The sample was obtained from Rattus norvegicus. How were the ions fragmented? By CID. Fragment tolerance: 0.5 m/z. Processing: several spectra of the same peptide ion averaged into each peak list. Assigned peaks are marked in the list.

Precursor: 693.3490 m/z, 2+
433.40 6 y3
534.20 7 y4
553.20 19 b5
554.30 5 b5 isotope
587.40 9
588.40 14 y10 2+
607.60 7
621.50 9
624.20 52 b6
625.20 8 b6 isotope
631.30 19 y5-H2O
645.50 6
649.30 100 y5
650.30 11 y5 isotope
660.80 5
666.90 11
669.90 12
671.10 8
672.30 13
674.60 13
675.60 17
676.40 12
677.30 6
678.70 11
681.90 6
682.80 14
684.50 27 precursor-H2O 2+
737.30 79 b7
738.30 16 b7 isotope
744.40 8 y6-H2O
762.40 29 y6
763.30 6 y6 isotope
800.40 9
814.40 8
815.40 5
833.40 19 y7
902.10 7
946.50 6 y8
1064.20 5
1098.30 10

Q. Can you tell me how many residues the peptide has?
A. Number of residues: 12.

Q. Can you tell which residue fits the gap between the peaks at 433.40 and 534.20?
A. The residue mass of threonine (T) is 101.05, which matches the gap of 100.80.

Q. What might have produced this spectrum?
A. Q[-17.0265]VTQLAIDTEER - 0.99

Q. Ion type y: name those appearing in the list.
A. y3, y4, y5, y6, y7, y8 and y10.

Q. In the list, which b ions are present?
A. b5, b6 and b7.

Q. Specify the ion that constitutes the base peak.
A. The peak at m/z 649.30 comes from y5, that is, the last 5 residues (DTEER), charge 1+.